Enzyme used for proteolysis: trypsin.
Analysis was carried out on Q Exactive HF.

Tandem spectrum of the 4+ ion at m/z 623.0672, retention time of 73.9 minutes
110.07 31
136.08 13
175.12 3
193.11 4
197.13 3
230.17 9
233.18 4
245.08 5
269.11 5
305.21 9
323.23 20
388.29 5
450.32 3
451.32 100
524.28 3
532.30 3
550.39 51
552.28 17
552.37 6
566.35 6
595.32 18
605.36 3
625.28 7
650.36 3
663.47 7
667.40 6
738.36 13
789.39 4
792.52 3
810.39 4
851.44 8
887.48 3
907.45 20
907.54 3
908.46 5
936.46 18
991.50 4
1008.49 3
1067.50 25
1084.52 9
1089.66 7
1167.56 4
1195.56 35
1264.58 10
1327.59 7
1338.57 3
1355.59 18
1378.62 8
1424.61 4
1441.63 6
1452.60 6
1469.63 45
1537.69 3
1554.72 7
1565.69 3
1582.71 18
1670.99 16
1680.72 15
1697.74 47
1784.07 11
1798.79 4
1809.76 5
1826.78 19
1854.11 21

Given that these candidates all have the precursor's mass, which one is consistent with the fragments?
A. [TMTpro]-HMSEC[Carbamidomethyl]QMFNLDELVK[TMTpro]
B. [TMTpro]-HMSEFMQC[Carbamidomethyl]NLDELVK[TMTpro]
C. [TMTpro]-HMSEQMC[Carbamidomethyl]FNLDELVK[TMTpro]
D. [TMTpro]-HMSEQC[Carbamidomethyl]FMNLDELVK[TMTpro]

Answer: B
In terms of matched b and y ions, the counts are 11 for A, 14 for B, 11 for C and 11 for D.

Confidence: confident
Explained peaks:
- 451.32: y1
- 550.39: y2
- 1697.74: b11
- 1469.63: b9
- 1195.56: b7
- 110.07: H immonium
- 1067.50: b6
- 1826.78: b12
- 1582.71: b10
- 1355.59: b8
- 936.46: b5
- 1680.72: b11-NH3
- 305.21: cleaved tag
- 1554.72: a10
- 663.47: y3
- 1327.59: a8
- 1441.63: a9
- 1452.60: b9-NH3
- 908.46: a5
- 1809.76: b12-NH3
- 245.08: int(DE)
- 789.39: b4
- 1798.79: a12
- 1167.56: a7
- 1565.69: b10-NH3
- 907.54: y5
- 1338.57: b8-NH3
- 792.52: y4